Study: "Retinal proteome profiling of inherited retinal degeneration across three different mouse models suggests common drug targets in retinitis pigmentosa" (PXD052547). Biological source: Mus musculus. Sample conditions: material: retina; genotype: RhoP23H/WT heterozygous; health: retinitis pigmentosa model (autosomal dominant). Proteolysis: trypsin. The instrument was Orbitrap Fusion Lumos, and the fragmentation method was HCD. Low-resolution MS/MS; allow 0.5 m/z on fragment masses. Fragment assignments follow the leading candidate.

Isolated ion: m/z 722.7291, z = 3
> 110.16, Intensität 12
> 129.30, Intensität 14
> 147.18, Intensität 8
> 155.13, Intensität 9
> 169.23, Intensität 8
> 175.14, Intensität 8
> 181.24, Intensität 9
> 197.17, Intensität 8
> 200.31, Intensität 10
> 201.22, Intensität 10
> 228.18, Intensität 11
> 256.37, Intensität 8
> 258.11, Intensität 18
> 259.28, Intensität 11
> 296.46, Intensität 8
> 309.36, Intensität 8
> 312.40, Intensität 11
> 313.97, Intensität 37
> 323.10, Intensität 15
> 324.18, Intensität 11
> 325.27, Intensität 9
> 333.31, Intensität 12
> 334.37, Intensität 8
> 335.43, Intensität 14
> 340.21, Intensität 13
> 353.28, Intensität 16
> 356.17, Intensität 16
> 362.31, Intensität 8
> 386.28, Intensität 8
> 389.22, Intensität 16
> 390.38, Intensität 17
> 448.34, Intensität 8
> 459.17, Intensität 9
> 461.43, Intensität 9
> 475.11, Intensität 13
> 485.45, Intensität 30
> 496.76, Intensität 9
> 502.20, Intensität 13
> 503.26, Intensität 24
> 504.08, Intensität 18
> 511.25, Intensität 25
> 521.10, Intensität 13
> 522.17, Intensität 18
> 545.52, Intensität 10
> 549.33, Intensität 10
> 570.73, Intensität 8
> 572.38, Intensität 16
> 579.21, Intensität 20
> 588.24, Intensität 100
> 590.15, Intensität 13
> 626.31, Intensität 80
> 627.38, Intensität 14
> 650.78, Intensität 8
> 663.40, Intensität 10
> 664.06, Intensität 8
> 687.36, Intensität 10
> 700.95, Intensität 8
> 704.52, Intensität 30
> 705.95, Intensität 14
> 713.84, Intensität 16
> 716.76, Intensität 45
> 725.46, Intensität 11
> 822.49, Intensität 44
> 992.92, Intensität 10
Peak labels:
175.14 → y1
626.31 → y6
725.46 → y7
822.49 → y8
588.24 → y12²⁺
461.43 → b11²⁺
496.76 → b12²⁺
545.52 → b13²⁺
353.28 → y3-H2O
169.23 → b2-NH3
313.97 → b4 or y6²⁺
511.25 → y5-H2O or y10²⁺
716.76 → p-H2O³⁺
627.38 → y6 iso1
Matches:
* GKGAPSTGPAPAPGPTPVPASVPR	0.80